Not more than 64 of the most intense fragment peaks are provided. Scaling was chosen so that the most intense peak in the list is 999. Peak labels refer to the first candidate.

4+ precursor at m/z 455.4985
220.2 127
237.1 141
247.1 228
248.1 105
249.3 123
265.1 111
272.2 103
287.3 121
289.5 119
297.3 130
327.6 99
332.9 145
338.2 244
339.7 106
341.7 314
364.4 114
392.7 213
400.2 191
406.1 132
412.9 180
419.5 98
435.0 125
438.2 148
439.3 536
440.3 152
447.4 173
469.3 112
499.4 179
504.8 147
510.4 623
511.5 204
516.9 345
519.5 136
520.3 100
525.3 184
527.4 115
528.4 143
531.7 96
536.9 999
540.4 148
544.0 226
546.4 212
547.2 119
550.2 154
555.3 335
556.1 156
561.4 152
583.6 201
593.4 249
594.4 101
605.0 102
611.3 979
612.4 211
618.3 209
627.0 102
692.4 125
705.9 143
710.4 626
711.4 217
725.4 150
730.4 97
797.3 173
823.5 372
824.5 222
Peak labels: [(338.2, "y2 +YR"), (439.3, "y3 +T"), (510.4, "y4 +A"), (823.5, "y7 +LVT"), (504.8, "y9++ +GK"), (705.9, "y13++"), (516.9, "y14+++ +H"), (272.2, "b3 +ATV"), (435.0, "b9++"), (555.3, "y10++ or b11++"), (593.4, "y5-H2O or b6-H2O"), (605.0, "y11++ or b12++"), (611.3, "y5 or b6"), (692.4, "b7-H2O or y6-H2O"), (710.4, "y6 or b7"), (440.3, "y3 M+1"), (511.5, "y4 M+1"), (824.5, "y7 M+1")]
Putative peptide: ATVHDSVTGKLVTATYR
Estimated confidence: confident, 99%
Calculated mass: 1817.9636 Da; Precursor error: +0.7 ppm; Explained intensity: 42%; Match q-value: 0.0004; Source protein: Prolyl 4-hydroxylase subunit alpha-1 (dpy-18, Q10576); Taxon: Caenorhabditis elegans; Order taken from the database: A1-V3, D5-T8, L11-T13, Y16-R17

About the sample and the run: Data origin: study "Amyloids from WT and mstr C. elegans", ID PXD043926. Sample organism: Caenorhabditis elegans. The study profiles the amyloid proteome of Caenorhabditis elegans, comparing wild-type (N2) worms with an mstr strain. Amyloids were enriched from young adult worms and analysed by bottom-up proteomics. Sample conditions: strain: N2; genotype: wild type; material: whole worms; time: young adult; extract: amyloid enrichment (water-recovered, NaCl-precipitated insoluble fraction). The enzyme used for digestion was trypsin. Mass spectrometer Orbitrap Fusion Lumos, fragmentation HCD. Fragments were measured at unit resolution, so match them within 0.5 m/z.